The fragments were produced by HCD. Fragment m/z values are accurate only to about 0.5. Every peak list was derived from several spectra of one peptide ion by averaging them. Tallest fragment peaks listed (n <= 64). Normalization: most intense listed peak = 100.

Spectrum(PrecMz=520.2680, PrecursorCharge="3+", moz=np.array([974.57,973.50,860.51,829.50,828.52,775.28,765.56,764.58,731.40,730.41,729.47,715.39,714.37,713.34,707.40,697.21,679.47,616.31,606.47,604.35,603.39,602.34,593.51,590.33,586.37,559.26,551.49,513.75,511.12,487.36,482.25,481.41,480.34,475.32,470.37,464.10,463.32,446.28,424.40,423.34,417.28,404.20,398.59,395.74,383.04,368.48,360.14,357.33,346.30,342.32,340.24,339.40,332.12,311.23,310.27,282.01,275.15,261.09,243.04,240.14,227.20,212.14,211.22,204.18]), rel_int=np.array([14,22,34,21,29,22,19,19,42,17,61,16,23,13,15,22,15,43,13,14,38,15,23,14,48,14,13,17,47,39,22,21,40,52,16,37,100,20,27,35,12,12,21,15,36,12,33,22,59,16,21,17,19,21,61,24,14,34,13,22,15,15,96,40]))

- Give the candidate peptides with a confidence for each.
  IIMEVLEQQEGNR, 99%

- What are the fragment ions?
  b2 (227.20), y3 (346.30), y4 (475.32), b4 or y8²⁺ (487.36), b5 (586.37), y5 (603.39), y5 13C (604.35), y6-NH3 or y12-H2O²⁺ (714.37), y6 (731.40), b7 (828.52), y7 (860.51), y8 (973.50), y8 13C (974.57)

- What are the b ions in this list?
  b2, b5 and b7.

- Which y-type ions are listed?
  y3, y4, y5, y6, y7 and y8.

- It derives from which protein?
  Regulatory protein AtoC (atoC, Q06065), residues 421 to 433.